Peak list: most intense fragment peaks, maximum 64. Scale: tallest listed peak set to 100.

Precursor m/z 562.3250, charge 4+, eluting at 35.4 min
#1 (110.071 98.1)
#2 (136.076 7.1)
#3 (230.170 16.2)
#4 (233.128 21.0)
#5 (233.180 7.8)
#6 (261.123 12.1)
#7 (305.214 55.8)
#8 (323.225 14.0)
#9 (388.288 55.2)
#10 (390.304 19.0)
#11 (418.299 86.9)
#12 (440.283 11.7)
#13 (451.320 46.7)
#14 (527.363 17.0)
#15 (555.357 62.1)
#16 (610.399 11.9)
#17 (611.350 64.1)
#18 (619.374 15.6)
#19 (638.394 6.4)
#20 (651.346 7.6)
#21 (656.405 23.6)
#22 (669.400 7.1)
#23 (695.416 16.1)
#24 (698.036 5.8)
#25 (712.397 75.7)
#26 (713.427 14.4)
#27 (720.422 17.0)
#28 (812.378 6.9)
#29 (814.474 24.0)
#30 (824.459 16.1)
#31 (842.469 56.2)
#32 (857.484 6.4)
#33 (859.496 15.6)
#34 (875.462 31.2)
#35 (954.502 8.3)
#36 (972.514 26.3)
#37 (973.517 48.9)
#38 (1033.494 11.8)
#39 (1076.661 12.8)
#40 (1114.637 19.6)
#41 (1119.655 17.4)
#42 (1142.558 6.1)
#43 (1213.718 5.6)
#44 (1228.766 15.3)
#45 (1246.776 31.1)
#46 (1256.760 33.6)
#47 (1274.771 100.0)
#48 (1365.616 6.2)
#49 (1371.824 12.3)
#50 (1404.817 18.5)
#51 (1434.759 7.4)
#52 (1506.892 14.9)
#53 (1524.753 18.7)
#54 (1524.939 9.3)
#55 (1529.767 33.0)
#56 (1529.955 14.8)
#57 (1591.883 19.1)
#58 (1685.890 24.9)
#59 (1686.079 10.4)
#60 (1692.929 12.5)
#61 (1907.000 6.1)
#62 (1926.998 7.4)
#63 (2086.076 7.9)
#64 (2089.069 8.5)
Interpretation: (+304.21)-IHTGEK(+304.21)PYTC(+57.02)K(+304.21)
Assignment confidence: 50%
Could also be: (+304.21)-LHTGEK(+304.21)PYTC(+57.02)K(+304.21), 50%
Mass alone cannot separate the I and L versions.
Observed mass: 2245.271 Da
Explained peaks, taking the likeliest candidate: 110.071 = imm. H; 136.076 = imm. Y; 233.128 = internal-PY-28; 261.123 = internal-PY; 305.214 = tag ion; 390.304 = a1; 418.299 = b1; 451.320 = y1; 527.363 = a2; 555.357 = b2; 611.350 = y2; 619.374 = internal-GEK(+304.21); 638.394 = b3-18; 656.405 = b3; 695.416 = b4-18; 712.397 = y3; 713.427 = b4; 720.422 = internal-TGEK(+304.21); 814.474 = a5; 824.459 = b5-18; 842.469 = b5; 875.462 = y4; 954.502 = y5-18; 972.514 = y5; 1246.776 = a6; 1256.760 = b6-18; 1274.771 = b6; 1371.824 = b7; 1404.817 = y6

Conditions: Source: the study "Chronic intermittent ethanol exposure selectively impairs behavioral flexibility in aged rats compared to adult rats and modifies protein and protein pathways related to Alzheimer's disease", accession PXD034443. The biological material was derived from Rattus norvegicus. Experimental condition: material: hippocampus; time: young adult (8 weeks old at start); tmt mix: ethanol gavage and water gavage rats; fraction: 13. The peptides result from digestion with trypsin. The mass spectrometer used for acquisition was Q Exactive HF.